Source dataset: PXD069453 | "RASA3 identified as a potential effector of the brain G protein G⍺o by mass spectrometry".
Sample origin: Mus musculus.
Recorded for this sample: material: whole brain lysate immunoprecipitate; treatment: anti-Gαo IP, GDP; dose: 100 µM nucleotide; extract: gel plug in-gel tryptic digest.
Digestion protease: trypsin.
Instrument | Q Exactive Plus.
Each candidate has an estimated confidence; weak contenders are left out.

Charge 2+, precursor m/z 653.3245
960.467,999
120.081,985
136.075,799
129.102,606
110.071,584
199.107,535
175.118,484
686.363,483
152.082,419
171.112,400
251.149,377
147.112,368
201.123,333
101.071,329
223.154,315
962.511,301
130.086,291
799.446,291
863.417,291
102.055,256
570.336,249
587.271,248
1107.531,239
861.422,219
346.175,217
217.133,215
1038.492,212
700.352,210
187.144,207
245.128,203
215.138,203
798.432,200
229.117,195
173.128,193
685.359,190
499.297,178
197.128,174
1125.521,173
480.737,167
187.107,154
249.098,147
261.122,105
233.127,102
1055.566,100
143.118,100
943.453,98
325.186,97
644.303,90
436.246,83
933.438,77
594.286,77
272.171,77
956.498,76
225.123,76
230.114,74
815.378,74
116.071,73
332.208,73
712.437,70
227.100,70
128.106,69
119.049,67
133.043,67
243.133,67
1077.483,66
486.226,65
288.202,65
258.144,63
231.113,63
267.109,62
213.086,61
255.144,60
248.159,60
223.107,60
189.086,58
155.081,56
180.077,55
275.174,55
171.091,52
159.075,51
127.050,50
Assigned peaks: y1 = 175.118, y3 = 486.226, y4 = 587.271, y5 = 700.352, y6 = 863.417, y7 = 960.467, y7++ = 480.737, y8 = 1107.531, b2 = 199.107, b3 = 346.175, y9-NH3++ = 594.286, a2 = 171.112, H immonium = 110.071, F immonium = 120.081, Y immonium = 136.075
Match: TPFPYITC(+71.04)HR (confidence 0.75)